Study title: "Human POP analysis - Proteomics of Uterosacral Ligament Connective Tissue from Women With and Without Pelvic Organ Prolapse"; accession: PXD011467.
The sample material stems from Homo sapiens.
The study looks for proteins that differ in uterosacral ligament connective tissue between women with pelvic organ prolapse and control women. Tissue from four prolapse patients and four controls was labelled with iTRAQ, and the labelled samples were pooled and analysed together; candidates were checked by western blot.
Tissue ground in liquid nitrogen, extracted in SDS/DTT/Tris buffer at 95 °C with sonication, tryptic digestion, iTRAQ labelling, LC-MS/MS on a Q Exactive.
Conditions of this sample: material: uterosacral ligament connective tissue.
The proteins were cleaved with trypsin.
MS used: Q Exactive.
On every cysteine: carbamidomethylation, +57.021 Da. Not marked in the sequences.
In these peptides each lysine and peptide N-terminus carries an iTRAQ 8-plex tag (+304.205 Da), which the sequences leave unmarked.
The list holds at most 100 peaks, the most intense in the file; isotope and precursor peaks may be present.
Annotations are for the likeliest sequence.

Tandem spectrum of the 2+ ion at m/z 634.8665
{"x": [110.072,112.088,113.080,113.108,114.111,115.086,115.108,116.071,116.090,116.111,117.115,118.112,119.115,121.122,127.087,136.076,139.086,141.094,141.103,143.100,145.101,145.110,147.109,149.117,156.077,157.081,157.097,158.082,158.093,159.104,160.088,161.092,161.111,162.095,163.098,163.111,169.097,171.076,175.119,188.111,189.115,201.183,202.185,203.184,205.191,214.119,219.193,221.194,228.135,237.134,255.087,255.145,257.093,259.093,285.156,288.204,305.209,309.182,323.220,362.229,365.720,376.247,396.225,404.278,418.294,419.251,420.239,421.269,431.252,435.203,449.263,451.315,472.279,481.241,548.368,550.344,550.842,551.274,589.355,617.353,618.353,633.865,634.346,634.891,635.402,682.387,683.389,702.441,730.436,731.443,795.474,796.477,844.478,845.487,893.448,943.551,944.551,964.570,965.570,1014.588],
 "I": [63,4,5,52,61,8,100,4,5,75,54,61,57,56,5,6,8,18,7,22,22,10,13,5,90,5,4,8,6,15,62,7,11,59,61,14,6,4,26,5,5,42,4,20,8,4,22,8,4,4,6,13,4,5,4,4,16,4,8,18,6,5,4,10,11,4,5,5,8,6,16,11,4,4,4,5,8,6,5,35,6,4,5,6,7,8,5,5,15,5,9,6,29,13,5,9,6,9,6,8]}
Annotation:
reporter	115.108
y1	156.077
reporter	116.111
imm(H)	110.072
reporter	114.111
reporter	118.112
reporter	119.115
reporter	121.122
reporter	117.115
reporter	113.108
b4	617.353
b6	844.478
b1	362.229
b2	449.263
whole tag	305.209
b5	730.436
y2	255.145
b6 13C	845.487
b7	943.551
b8	1014.588
b2-18	431.252
b7 13C	944.551
b4 13C	618.353
y1 13C	157.081
a5	702.441
b5 13C	731.443
a2	421.269
y2-18	237.134
internal-PAIN	396.225
internal-NVA	285.156
Proposed sequence: GSPAINVAVH
Estimated probability: 0.99
Precursor error: -0.5 ppm | Share of listed intensity explained: 55% | Bond coverage: 8 of 9 | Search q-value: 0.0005 | Protein match: Transthyretin (TTR, P02766) | Protein positions: 42-51 | Termini: one end was not made by the enzyme | Order not fixed by the main ion series: P3-A4